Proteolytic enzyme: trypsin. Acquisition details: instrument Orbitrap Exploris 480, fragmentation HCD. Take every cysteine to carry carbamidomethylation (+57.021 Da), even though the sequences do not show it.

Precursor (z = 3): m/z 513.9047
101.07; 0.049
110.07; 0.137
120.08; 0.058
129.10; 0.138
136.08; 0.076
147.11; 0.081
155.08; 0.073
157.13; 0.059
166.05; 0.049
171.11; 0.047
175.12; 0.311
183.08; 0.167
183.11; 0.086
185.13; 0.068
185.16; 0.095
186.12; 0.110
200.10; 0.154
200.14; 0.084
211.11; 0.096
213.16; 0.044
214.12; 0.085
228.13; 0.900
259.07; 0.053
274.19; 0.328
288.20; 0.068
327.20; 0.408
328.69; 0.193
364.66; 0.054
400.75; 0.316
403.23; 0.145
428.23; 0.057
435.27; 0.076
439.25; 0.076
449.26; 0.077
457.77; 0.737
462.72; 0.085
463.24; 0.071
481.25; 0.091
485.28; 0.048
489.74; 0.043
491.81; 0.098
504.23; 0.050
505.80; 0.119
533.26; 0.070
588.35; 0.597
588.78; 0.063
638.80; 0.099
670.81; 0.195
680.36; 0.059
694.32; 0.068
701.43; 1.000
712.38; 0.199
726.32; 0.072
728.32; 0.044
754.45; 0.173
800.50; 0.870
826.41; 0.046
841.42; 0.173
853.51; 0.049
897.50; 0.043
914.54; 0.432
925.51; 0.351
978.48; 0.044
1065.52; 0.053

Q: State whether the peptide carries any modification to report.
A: Reportable modification: yes; oxidation on M3.

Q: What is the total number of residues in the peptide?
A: Its length is 13 residues.

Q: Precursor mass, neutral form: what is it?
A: (m/z − 1.00728) × 3 = 1538.692 Da.

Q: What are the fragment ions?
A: {"101.07": "imm(Q)", "110.07": "imm(H)", "120.08": "imm(F)", "136.08": "imm(Y)", "175.12": "y1", "183.08": "b2-NH3", "200.10": "b2", "288.20": "y2", "435.27": "y3", "489.74": "y8^2", "533.26": "y9^2", "588.78": "y10-NH3^2", "638.80": "y11-CH4SO^2", "670.81": "y11^2", "712.38": "y6", "726.32": "y12-NH3^2", "841.42": "y7", "978.48": "y8", "1065.52": "y9"}

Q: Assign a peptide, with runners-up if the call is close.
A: AQM[+15.9949]QSHEGGYFIR (confidence 0.99)

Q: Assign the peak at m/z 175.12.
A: The ion y1 gives the peak at m/z 175.12; it corresponds to the last residue (R), charge 1+.